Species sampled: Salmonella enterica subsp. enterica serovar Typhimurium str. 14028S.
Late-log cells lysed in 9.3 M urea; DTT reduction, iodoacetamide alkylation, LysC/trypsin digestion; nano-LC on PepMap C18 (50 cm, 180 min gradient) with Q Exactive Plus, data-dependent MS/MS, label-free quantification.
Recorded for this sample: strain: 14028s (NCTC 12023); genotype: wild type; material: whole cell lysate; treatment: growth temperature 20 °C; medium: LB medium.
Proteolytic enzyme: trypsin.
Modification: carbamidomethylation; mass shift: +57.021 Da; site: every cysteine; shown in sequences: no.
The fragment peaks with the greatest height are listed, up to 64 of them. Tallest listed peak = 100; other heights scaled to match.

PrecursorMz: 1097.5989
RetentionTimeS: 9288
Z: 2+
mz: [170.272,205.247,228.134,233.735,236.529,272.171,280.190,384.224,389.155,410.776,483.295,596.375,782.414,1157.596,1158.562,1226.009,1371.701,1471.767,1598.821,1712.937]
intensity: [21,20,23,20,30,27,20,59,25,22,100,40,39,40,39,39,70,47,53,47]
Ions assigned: {"272.171": "y2 +PR", "782.414": "y7", "1157.596": "y10 +VEF", "1371.701": "y12 +VD", "1598.821": "y15 +GAV", "384.224": "b3 +(+43.01)-IVQ", "483.295": "b4 +V", "596.375": "b5 +I", "228.134": "internal VQ"}
Candidate sequences: {"(+43.01)-IVQVIGAVVDVEFPQDAVPR": "weak, 40%"}